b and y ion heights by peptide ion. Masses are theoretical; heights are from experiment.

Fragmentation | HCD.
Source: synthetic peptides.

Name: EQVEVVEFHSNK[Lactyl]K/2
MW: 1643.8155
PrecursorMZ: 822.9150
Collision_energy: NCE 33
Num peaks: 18
147.113 34 y1
258.108 100 b2
347.229 18 y2
357.177 22 b3
461.272 17 y3
486.219 19 b4
548.304 41 y4
580.309 11 y9(2+)
585.288 7 b5
685.363 46 y5
694.364 7 y11(2+)
758.394 82 y12(2+)
832.431 43 y6
961.474 55 y7
1060.542 86 y8
1159.611 52 y9
1288.653 58 y10
1387.722 20 y11

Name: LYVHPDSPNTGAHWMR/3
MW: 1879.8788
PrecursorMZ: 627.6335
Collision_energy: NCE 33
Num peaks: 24
175.119 60 y1
277.155 100 b2
306.159 13 y2
315.152 19 y4(2+)
363.184 11 b6(2+)
376.223 9 b3
429.706 9 y7(2+)
492.239 48 y3
513.282 28 b4
535.253 33 y9(2+)
578.769 36 y10(2+)
629.298 40 y4
636.283 11 y11(2+)
684.809 77 y12(2+)
700.335 28 y5
753.339 12 y13(2+)
757.356 58 y6
812.394 24 b7
858.404 30 y7
972.447 21 y8
1069.500 51 y9
1156.532 22 y10
1271.559 15 y11
1368.611 24 y12

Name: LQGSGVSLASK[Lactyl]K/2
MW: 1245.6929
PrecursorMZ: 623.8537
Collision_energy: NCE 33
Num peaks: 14
147.113 14 y1
242.150 37 b2
299.171 8 b3
347.229 11 y2
434.261 33 y3
505.298 22 y4
567.312 2 y11(2+)
618.382 11 y5
705.414 41 y6
804.483 6 y7
861.504 18 y8
900.479 14 b10
948.536 15 y9
1005.557 100 y10

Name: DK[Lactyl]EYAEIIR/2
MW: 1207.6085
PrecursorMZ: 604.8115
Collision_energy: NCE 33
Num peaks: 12
175.119 19 y1
288.203 9 y2
316.150 31 b2
340.150 4 b5(2+)
401.287 10 y3
445.193 22 b3
447.240 1 y7(2+)
530.330 12 y4
601.367 33 y5
608.256 2 b4
764.430 73 y6
893.473 100 y7

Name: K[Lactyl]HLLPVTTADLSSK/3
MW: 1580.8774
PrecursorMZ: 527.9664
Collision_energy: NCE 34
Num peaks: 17
147.113 31 y1
169.595 3 b2(2+)
234.145 11 y2
282.679 6 b4(2+)
321.177 23 y3
331.205 14 b5(2+)
338.182 36 b2
431.263 3 b7(2+)
434.261 21 y4
451.266 44 b3
549.288 24 y5
564.350 100 b4
620.325 28 y6
661.403 11 b5
721.373 38 y7
760.472 18 b6
822.420 39 y8

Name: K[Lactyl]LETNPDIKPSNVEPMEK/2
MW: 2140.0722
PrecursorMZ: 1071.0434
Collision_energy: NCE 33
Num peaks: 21
147.113 11 y1
276.155 12 y2
314.207 39 b2
407.196 10 y3
443.250 29 b3
504.249 100 y4
544.298 9 b4
633.291 10 y5
658.341 12 b5
732.360 6 y6
742.377 6 y13(2+)
799.398 6 y14(2+)
870.420 6 b7
1030.487 77 y9
1158.582 20 y10
1271.666 20 y11
1386.693 10 y12
1483.746 50 y13
1597.789 10 y14
1637.838 12 b14
1698.837 6 y15

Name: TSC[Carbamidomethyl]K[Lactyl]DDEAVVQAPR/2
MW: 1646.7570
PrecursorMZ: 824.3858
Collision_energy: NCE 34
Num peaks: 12
175.119 18 y1
189.087 4 b2
272.172 35 y2
343.209 39 y3
471.267 37 y4
570.336 67 y5
669.404 40 y6
740.441 43 y7
869.484 40 y8
984.511 35 y9
1099.538 100 y10
1299.654 50 y11